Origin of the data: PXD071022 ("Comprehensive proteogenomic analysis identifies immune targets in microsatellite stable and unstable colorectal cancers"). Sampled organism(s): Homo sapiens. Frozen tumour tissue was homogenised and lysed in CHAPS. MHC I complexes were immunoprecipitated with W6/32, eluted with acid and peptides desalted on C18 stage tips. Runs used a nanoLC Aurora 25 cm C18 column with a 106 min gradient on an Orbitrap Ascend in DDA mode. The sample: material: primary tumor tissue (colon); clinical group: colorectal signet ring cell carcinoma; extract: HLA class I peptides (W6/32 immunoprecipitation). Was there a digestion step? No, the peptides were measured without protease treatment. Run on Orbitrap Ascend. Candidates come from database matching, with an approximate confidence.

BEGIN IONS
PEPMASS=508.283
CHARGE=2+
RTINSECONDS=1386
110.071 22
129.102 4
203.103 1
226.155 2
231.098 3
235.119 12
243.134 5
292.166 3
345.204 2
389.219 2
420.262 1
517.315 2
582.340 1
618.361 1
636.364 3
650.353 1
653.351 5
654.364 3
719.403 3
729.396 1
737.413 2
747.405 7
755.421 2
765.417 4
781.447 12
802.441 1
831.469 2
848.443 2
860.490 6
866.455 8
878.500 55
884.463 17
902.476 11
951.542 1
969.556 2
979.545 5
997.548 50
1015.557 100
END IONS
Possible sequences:
  HPKYKTEL	very high
Molecular formula: C47H74N12O13 | Share of listed intensity explained: 75% | Backbone bonds with an ion: 5 of 7 | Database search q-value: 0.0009 | Neutral mass: 1014.551 Da
Identified fragments: 653.351 -> y(5), 781.447 -> y(6), 878.500 -> y(7), 235.119 -> b(2), 755.421 -> b(6), 884.463 -> b(7), 243.134 -> y(2)-H2O, 860.490 -> y(7)-H2O, 345.204 -> b(3)-H2O, 636.364 -> b(5)-H2O, 737.413 -> b(6)-H2O, 866.455 -> b(7)-H2O, 1015.557 -> precursor, 203.103 -> int. TE-CO, 226.155 -> int. PK, 231.098 -> int. TE, 292.166 -> int. KY, 389.219 -> int. PKY, 420.262 -> int. KYK, 517.315 -> int. PKYK, 618.361 -> int. PKYKT, 747.405 -> int. PKYKTE, 110.071 -> Imm-H